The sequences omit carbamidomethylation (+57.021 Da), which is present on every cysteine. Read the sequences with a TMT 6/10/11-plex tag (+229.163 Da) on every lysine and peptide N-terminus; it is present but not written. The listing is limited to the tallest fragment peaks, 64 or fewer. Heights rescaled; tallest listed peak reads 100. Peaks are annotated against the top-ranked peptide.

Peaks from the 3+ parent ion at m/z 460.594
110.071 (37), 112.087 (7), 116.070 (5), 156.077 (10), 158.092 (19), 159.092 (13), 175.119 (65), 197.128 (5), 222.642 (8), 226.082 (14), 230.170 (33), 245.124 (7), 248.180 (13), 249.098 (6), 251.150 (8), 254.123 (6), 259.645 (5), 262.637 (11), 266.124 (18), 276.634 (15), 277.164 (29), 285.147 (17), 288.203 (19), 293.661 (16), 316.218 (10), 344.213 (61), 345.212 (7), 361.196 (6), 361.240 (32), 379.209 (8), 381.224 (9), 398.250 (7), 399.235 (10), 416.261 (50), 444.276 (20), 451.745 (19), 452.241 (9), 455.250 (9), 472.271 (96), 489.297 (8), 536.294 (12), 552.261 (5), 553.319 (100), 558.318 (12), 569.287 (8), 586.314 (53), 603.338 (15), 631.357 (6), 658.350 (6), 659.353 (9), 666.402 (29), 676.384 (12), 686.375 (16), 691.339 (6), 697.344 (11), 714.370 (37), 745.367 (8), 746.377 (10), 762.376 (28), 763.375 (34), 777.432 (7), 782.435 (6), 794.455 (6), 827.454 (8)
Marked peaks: y1+ +R = 175.119; y2+ +L = 288.203; y3+ +Q = 416.261; y4+ +H = 553.319; y4++ = 277.164; y5+ +L = 666.402; y6+ +Q = 794.455; b1+ +N = 344.213; b2+ +Q = 472.271; b3+ +N = 586.314; b4+ +Q = 714.370; b5+ +L = 827.454; b8++ +HQL = 603.338; y1-NH3+ = 158.092; y3-H2O+ = 398.250; y3-NH3+ = 399.235; y4-NH3+ = 536.294; y6-NH3+ = 777.432; b3-NH3+ = 569.287; b4-NH3+ = 697.344; a1+ = 316.218; a2+ = 444.276; a3+ = 558.318; a4+ = 686.375; int. LH = 251.150; int. HQ = 266.124; int. QLH = 379.209; imm(H) = 110.071; imm(R-NH3) = 112.087; cleaved tag = 230.170
Rank 1: NQNQLHQLR
Conf.: firm
Mods: only the fixed ones
Formula: C55[13C]4H99N20[15N]O17
Calculated mass: 1378.7632 Da
Matched intensity: 68%
Bond coverage: 8 of 8
Measured neutral mass: 1378.760 Da
Peptide ends: one end was not made by the enzyme

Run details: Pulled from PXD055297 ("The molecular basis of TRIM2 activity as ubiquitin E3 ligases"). Organisms in this study: Homo sapiens and Mus musculus. Sample details: method: TMT isobaric labelling, high pH reversed-phase fractionation, nanoLC-MS/MS DDA; fraction: fraction 7. enzyme=trypsin. MS/MS fragmentation: HCD.